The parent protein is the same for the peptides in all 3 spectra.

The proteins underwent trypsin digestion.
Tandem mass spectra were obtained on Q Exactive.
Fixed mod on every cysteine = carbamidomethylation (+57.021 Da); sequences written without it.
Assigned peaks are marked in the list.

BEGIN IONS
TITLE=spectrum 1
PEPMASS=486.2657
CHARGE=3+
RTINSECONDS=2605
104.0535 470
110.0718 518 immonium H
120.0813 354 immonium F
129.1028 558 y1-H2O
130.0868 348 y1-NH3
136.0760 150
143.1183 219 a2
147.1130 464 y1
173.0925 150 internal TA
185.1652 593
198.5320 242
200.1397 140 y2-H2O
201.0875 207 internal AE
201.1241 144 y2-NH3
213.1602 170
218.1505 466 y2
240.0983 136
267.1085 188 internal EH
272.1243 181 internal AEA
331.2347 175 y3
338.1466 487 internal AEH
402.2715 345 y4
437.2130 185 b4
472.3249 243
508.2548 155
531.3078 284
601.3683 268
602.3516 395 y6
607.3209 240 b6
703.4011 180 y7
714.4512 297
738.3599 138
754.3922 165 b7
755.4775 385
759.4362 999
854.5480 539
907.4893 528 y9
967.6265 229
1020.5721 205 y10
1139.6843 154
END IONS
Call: VAEHLGFTAEALAK
Confidence in the match: near certain

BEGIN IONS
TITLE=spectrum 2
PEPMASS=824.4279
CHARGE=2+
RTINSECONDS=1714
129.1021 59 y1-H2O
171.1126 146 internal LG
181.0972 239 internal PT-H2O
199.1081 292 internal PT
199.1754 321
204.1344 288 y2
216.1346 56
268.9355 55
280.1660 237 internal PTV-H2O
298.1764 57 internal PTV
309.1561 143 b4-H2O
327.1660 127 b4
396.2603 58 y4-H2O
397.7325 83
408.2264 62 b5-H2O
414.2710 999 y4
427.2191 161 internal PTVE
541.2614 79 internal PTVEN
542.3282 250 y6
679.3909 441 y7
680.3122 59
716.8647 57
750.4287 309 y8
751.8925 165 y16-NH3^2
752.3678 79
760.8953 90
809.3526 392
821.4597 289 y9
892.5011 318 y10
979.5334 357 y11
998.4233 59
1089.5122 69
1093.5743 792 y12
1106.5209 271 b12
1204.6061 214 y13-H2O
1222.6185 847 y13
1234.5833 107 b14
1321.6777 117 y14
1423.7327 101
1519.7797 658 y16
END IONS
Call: GAPTVENSAAAHGAPLGK
Confidence in the match: near certain

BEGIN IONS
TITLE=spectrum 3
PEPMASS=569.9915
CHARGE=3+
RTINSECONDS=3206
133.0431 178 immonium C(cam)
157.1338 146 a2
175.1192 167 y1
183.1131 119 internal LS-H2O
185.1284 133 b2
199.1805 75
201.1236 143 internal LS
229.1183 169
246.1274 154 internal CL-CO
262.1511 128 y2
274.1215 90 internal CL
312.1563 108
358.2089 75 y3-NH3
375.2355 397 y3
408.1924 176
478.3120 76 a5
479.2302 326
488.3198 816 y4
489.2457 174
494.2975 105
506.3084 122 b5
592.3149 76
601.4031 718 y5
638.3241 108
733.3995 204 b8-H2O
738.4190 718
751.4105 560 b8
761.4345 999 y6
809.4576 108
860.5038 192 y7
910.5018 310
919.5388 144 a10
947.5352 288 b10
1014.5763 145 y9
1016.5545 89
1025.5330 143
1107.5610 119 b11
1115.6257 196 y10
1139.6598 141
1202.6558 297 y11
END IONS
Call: IALAHSTGPVCLILSR
Confidence in the match: near certain
Likely interfering peptide: LDTAPFYAIK, 2+, precursor 569.81. Ions: b2 = 229.12 | y4 = 494.30 | y6 = 738.42 | y7 = 809.46 | y8 = 910.50 | y9 = 1025.53

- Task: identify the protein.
  Transketolase (tkt, A0A0B7GWP7, Treponema phagedenis).

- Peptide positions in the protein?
  GAPTVENSAAAHGAPLGK (250-267), IALAHSTGPVCLILSR (506-521), VAEHLGFTAEALAK (641-654).

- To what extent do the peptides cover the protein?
  48/656 residues (7%).